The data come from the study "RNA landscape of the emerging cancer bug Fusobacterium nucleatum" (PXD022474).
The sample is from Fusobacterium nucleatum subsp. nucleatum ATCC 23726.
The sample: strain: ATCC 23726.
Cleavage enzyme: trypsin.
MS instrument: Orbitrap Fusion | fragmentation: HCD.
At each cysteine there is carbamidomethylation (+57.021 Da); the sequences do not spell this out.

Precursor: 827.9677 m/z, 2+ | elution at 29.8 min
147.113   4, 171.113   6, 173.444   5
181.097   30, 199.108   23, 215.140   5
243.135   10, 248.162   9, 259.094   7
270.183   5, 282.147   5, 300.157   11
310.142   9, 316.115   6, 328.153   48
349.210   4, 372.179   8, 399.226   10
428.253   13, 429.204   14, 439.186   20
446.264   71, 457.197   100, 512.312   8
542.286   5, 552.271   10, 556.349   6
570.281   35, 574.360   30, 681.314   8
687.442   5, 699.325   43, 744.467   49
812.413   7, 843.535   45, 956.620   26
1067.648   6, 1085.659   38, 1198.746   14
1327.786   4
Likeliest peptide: [Acetyl]-VGEEIEIVGIKPTTK
Conf.: good
Modifications: acetylation on the N-terminus
Formula: C74H127N17O25
Theoretical neutral mass: 1653.9189 Da
Share of listed intensity explained: 96%
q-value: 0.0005
Organism: Fusobacterium nucleatum
Stretches of unproven order: V1-G2
Peak annotations:
147.113   4 = y1, 171.113   6 = a2, 173.444   5 = n/a
181.097   30 = b2-H2O, 199.108   23 = b2, 215.140   5 = int. EI-CO
243.135   10 = int. EI, 248.162   9 = y2, 259.094   7 = int. EE
270.183   5 = int. IVG, 282.147   5 = n/a, 300.157   11 = a3
310.142   9 = b3-H2O, 316.115   6 = int. GEE, 328.153   48 = b3
349.210   4 = y3, 372.179   8 = int. EEI, 399.226   10 = int. EIVG
428.253   13 = y4-H2O, 429.204   14 = n/a, 439.186   20 = b4-H2O
446.264   71 = y4, 457.197   100 = b4, 512.312   8 = n/a
542.286   5 = a5, 552.271   10 = b5-H2O, 556.349   6 = y5-H2O
570.281   35 = b5, 574.360   30 = y5, 681.314   8 = b6-H2O
687.442   5 = y6, 699.325   43 = b6, 744.467   49 = y7
812.413   7 = b7, 843.535   45 = y8, 956.620   26 = y9
1067.648   6 = y10-H2O, 1085.659   38 = y10, 1198.746   14 = y11
1327.786   4 = y12